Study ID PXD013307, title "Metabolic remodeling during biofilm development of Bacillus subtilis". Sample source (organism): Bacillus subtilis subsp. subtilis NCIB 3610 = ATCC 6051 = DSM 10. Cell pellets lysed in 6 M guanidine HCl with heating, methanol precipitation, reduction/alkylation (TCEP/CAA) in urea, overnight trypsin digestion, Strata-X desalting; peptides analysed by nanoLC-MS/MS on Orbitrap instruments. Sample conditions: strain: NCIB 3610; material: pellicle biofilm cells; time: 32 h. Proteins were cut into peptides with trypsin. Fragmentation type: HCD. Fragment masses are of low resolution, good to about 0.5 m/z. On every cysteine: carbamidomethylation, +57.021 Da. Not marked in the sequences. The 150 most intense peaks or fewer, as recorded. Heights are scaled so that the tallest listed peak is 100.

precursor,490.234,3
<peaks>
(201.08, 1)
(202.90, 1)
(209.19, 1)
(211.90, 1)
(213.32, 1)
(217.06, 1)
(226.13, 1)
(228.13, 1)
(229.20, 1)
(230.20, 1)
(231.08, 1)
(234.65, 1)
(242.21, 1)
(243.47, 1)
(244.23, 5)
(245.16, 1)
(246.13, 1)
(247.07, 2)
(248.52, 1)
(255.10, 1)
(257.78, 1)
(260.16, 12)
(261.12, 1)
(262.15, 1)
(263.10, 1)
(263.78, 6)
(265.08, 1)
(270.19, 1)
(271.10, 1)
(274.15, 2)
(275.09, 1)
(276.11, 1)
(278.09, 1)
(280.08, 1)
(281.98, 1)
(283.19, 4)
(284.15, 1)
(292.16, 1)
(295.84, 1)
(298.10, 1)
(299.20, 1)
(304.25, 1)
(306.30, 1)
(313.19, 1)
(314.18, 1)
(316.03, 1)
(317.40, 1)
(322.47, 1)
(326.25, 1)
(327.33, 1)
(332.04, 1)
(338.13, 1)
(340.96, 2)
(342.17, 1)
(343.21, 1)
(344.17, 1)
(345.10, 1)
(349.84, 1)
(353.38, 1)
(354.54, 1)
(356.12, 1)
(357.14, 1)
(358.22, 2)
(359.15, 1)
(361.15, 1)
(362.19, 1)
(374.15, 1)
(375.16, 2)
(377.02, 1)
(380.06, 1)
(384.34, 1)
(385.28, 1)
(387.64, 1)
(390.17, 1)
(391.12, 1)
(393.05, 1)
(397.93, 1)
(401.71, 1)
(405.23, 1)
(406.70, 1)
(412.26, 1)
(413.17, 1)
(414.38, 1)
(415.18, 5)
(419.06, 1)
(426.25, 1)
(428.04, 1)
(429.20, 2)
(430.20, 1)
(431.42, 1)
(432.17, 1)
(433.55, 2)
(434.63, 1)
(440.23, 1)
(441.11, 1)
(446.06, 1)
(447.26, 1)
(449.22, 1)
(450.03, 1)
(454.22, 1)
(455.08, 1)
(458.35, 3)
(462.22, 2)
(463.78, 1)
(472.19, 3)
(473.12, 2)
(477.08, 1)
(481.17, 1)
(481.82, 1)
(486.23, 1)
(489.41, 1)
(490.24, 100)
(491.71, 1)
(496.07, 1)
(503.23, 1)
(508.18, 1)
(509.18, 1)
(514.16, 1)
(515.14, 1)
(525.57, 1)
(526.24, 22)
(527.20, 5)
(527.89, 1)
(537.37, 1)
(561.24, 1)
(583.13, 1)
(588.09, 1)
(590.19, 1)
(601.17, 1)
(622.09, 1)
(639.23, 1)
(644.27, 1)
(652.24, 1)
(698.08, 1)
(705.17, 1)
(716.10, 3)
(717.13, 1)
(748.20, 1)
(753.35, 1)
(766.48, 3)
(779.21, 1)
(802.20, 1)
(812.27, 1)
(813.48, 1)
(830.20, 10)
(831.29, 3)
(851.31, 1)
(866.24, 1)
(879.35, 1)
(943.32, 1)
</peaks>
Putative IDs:
1. HAM(+15.99)GTSDNIPANPK (confidence 99%)
Formula: C60H97N19O22S; Monoisotopic mass: 1467.6776 Da; Share of listed intensity explained: 24%; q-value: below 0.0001; Species: Bacillus subtilis; Order not fixed by the main ion series: H1-M3, P13-K14
Annotation:
| m/z | ion |
|---|---|
| 244.23 | y2 |
| 358.22 | y3 |
| 429.20 | y4 |
| 526.24 | y5 |
| 263.78 | y5(2+) |
| 356.12 | b3 |
| 413.17 | b4 |
| 514.16 | b5 |
| 601.17 | b6 |
| 716.10 | b7 |
| 830.20 | b8 |
| 472.19 | b9(2+) |
| 359.15 | y3 isotope |
| 430.20 | y4 isotope |
| 515.14 | b5 isotope |
| 527.20 | y5 isotope |
| 717.13 | b7 isotope |
| 831.29 | b8 isotope |